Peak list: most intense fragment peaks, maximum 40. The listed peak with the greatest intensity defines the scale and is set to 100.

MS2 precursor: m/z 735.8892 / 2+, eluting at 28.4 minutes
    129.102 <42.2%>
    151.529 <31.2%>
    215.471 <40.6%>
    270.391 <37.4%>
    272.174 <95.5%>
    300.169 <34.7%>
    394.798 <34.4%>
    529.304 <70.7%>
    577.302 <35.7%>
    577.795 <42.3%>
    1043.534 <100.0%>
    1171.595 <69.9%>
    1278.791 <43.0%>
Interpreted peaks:
  272.174 y2
  529.304 b5
Best hit: KASIEQQWIDPR
Confidence in the match: tentative
Alternative assignments: n/a
Measured neutral mass: 1469.764 Da

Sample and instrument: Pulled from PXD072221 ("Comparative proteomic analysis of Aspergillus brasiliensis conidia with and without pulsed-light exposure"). Biological source: Aspergillus brasiliensis CBS 101740. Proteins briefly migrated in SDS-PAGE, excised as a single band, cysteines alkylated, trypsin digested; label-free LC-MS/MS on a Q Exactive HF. For digestion, trypsin was used. Source instrument: Q Exactive HF.